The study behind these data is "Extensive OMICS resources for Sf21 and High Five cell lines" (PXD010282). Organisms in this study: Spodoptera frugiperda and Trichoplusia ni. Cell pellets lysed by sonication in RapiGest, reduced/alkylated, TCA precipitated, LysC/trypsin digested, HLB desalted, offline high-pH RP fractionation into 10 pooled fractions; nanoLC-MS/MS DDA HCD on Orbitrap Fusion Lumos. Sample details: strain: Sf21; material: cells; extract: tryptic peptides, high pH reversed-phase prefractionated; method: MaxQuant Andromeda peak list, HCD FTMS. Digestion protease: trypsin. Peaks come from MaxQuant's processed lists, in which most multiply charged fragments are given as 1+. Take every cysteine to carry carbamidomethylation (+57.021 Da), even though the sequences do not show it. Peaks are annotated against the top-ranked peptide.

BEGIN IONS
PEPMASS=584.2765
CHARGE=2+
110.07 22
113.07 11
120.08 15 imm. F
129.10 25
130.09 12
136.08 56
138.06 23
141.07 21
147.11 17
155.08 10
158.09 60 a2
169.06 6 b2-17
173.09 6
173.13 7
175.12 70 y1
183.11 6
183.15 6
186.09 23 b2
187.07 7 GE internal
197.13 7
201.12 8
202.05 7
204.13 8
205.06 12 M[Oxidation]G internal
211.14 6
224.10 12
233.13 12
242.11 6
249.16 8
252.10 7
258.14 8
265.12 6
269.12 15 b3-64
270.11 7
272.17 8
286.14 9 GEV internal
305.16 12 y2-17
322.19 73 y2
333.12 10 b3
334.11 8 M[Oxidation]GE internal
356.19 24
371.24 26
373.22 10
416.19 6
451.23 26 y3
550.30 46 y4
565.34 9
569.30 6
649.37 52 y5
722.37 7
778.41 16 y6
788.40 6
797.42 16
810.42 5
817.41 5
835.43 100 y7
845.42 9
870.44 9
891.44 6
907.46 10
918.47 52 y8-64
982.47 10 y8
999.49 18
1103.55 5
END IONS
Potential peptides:
#1 NAM[Oxidation]GEVVEFR	very high, 99%
Monoisotopic mass: 1166.5390 Da | Explained intensity: 55% | Backbone bonds with an ion: 8 of 9 | Residues the ladder does not order: N1-A2